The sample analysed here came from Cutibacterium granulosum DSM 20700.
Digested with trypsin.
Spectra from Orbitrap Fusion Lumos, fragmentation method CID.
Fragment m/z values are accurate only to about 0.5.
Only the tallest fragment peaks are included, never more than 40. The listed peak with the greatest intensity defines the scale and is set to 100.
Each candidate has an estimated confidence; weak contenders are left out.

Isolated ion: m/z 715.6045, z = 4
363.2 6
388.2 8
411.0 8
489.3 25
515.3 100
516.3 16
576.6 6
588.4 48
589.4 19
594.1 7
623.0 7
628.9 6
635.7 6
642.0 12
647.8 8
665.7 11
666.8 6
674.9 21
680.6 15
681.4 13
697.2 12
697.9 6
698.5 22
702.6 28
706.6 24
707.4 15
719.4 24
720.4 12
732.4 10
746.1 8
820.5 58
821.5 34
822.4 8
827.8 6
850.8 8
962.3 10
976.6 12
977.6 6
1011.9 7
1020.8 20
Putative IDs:
- ENHPDVQINLHC(+57.02)HSTTGVTMVTLQK (prob. 90%)
Molecular formula: C120H195N37O40S2
Calculated monoisotopic mass: 2858.3803 Da
Precursor error: +3.0 ppm
Share of listed intensity explained: 41%
Cleavages seen: 6 of 24
Protein match: Oxaloacetate decarboxylase (H641_04583, U1FCV3)
Protein's organism: Cutibacterium granulosum
Stretches of unproven order: E1-T16, G17-V18, L23-K25
Peak identities:
363.2 6 b3-H2O
388.2 8 y3
411.0 8 y7 2+ or b7 2+
489.3 25 y4
515.3 100 unassigned
516.3 16 unassigned
576.6 6 unassigned
588.4 48 y5
589.4 19 y5 isotope
594.1 7 unassigned
623.0 7 unassigned
628.9 6 unassigned
635.7 6 unassigned
642.0 12 unassigned
647.8 8 unassigned
665.7 11 unassigned
666.8 6 unassigned
674.9 21 unassigned
680.6 15 unassigned
681.4 13 unassigned
697.2 12 unassigned
697.9 6 unassigned
698.5 22 unassigned
702.6 28 unassigned
706.6 24 unassigned
707.4 15 unassigned
719.4 24 y6
720.4 12 y6 isotope
732.4 10 unassigned
746.1 8 unassigned
820.5 58 y7
821.5 34 y7 isotope
822.4 8 unassigned
827.8 6 unassigned
850.8 8 unassigned
962.3 10 unassigned
976.6 12 y9
977.6 6 y9 isotope
1011.9 7 unassigned
1020.8 20 y18 2+ or b18 2+